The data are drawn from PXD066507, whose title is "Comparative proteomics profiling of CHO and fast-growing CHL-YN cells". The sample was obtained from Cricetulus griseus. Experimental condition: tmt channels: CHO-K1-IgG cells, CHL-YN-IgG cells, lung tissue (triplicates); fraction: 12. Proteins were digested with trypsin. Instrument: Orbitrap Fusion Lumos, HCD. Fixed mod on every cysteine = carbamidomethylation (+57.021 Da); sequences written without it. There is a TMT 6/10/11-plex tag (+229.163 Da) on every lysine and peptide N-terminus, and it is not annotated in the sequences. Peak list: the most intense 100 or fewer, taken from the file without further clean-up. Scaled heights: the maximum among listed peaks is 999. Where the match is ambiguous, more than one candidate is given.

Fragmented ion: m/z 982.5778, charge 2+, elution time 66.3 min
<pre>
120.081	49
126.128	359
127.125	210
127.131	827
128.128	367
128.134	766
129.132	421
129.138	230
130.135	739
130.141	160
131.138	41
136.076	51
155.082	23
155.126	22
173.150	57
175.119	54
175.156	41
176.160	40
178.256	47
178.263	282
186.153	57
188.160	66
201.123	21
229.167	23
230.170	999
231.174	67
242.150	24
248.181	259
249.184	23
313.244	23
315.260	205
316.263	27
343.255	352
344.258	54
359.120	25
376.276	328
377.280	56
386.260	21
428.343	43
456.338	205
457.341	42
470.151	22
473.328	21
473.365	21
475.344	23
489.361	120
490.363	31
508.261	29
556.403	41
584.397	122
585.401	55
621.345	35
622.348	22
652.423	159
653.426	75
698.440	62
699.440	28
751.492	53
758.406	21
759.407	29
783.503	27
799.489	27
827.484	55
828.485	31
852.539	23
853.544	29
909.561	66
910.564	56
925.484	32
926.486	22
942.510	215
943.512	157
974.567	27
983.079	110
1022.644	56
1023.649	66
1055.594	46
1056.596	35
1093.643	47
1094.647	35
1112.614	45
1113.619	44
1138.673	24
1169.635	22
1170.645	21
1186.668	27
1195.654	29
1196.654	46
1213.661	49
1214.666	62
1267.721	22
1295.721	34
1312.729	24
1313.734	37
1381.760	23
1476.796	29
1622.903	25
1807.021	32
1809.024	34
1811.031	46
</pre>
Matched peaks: 126.128 tag reporter, 127.125 tag reporter, 127.131 tag reporter, 128.128 tag reporter, 128.134 tag reporter, 129.132 tag reporter, 129.138 tag reporter, 130.135 tag reporter, 130.141 tag reporter, 131.138 tag reporter, 136.076 Y immonium, 201.123 TV internal, 230.170 intact tag, 231.174 intact tag 13C, 242.150 LQ internal, 315.260 a1, 316.263 a1 13C, 343.255 b1, 344.258 b1 13C, 359.120 NED internal, 376.276 y1, 377.280 y1 13C, 428.343 a2, 456.338 b2, 457.341 b2 13C, 489.361 y2, 490.363 y2 13C, 556.403 a3, 584.397 b3, 585.401 b3 13C, 652.423 y3, 653.426 y3 13C, 698.440 b4, 699.440 b4 13C, 751.492 y4, 799.489 a5, 827.484 b5, 828.485 b5 13C, 852.539 y5, 909.561 y6, 910.564 y6 13C, 925.484 b6-NH3, 926.486 b6-NH3 13C, 942.510 b6, 943.512 b6 13C, 1022.644 y7, 1023.649 y7 13C, 1055.594 b7, 1056.596 b7 13C, 1112.614 b8, 1113.619 b8 13C, 1195.654 b9-H2O, 1213.661 b9, 1214.666 b9 13C, 1312.729 b10, 1313.734 b10 13C
Top hit: LLQNEDLGTVYLK
Posterior probability: 99%
Formula: C84[13C]8H152N18[15N]2O26 | Precursor error: +0.7 ppm | Intensity explained: 81% | Bonds covered: 12 of 12 | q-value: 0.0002 | Order not shown by the fragments: none